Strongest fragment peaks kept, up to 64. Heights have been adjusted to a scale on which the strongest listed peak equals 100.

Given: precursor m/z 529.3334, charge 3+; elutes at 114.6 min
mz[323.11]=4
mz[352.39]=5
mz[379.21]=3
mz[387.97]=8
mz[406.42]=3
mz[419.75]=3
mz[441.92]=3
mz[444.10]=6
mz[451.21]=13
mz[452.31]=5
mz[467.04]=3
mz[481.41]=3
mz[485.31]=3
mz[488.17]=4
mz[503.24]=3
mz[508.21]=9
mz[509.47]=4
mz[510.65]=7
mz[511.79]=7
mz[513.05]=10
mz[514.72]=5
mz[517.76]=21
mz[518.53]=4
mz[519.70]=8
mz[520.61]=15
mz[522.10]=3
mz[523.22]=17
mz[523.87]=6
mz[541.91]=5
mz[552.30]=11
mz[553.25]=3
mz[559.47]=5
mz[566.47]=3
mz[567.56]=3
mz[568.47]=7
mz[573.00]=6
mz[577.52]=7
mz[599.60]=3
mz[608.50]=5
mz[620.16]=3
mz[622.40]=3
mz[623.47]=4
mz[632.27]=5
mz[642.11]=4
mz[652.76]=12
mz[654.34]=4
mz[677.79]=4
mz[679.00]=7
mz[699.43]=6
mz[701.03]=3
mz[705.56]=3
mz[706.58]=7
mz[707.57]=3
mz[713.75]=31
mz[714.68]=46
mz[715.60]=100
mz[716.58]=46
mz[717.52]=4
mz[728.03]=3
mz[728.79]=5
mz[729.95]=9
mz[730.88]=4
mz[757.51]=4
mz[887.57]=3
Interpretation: [TMTpro]-RLEALFTK[TMTpro]
Probability correct: 95%
Matched intensity: 14% | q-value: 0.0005 | Measured neutral mass: 1584.978 Da | Order taken from the database: R1-L5
Peak assignments:
mz[323.11]=4 [n/a]
mz[352.39]=5 [n/a]
mz[379.21]=3 [n/a]
mz[387.97]=8 [n/a]
mz[406.42]=3 [n/a]
mz[419.75]=3 [n/a]
mz[441.92]=3 [n/a]
mz[444.10]=6 [n/a]
mz[451.21]=13 [y1]
mz[452.31]=5 [y1 isotope]
mz[467.04]=3 [n/a]
mz[481.41]=3 [n/a]
mz[485.31]=3 [n/a]
mz[488.17]=4 [n/a]
mz[503.24]=3 [n/a]
mz[508.21]=9 [n/a]
mz[509.47]=4 [n/a]
mz[510.65]=7 [n/a]
mz[511.79]=7 [n/a]
mz[513.05]=10 [n/a]
mz[514.72]=5 [n/a]
mz[517.76]=21 [b6 2+]
mz[518.53]=4 [n/a]
mz[519.70]=8 [n/a]
mz[520.61]=15 [n/a]
mz[522.10]=3 [n/a]
mz[523.22]=17 [parent-H2O 3+]
mz[523.87]=6 [n/a]
mz[541.91]=5 [n/a]
mz[552.30]=11 [y2]
mz[553.25]=3 [y2 isotope]
mz[559.47]=5 [n/a]
mz[566.47]=3 [n/a]
mz[567.56]=3 [n/a]
mz[568.47]=7 [n/a]
mz[573.00]=6 [n/a]
mz[577.52]=7 [n/a]
mz[599.60]=3 [n/a]
mz[608.50]=5 [n/a]
mz[620.16]=3 [n/a]
mz[622.40]=3 [n/a]
mz[623.47]=4 [n/a]
mz[632.27]=5 [n/a]
mz[642.11]=4 [n/a]
mz[652.76]=12 [n/a]
mz[654.34]=4 [n/a]
mz[677.79]=4 [n/a]
mz[679.00]=7 [n/a]
mz[699.43]=6 [y3]
mz[701.03]=3 [n/a]
mz[705.56]=3 [n/a]
mz[706.58]=7 [n/a]
mz[707.57]=3 [n/a]
mz[713.75]=31 [n/a]
mz[714.68]=46 [n/a]
mz[715.60]=100 [n/a]
mz[716.58]=46 [n/a]
mz[717.52]=4 [n/a]
mz[728.03]=3 [n/a]
mz[728.79]=5 [n/a]
mz[729.95]=9 [n/a]
mz[730.88]=4 [n/a]
mz[757.51]=4 [n/a]
mz[887.57]=3 [b5]

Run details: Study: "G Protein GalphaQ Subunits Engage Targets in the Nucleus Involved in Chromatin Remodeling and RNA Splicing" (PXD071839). In terms of species, the sample is from Homo sapiens. Sample conditions: strain: HEK293A; material: cells; extract: streptavidin pulldown of biotinylated proteins; multiplexed conditions: Galphaq(Q209L)-TurboID, Galphaq(wild type)-TurboID, TurboID-CaaX control. Digest: trypsin. Spectra from Orbitrap Fusion, fragmentation method CID. Fragment tolerance: 0.5 m/z.